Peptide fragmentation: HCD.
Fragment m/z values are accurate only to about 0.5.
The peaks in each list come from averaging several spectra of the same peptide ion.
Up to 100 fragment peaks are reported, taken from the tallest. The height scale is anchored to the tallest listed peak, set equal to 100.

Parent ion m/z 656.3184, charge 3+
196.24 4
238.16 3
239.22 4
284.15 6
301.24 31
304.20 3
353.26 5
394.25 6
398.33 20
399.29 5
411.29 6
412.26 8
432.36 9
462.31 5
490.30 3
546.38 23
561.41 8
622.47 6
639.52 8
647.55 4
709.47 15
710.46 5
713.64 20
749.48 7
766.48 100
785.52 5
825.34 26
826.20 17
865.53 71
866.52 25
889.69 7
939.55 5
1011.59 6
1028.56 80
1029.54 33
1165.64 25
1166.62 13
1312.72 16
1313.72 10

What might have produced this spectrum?
DGQQIIFHYVGYNEAGR (confident)

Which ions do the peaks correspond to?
[(766.48, "y7"), (1028.56, "y9"), (865.53, "y8"), (1029.54, "y9 iso1"), (301.24, "b3"), (825.34, "y14-18^2 or y14-17^2"), (1165.64, "y10"), (866.52, "y8 iso1"), (546.38, "y5"), (713.64, "y12^2"), (1312.72, "y11"), (709.47, "y6"), (1166.62, "y10 iso1"), (1313.72, "y11 iso1"), (432.36, "y4"), (412.26, "b4-17"), (749.48, "y7-17"), (1011.59, "y9-17"), (411.29, "b4-18"), (284.15, "b3-17"), (785.52, "b7-17"), (710.46, "y6 iso1"), (939.55, "b8")]

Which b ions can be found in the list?
b3 and b8.

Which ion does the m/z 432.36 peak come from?
Ion: y4. m/z: 432.36. Corresponds to the last 4 residues (EAGR), charge 1+.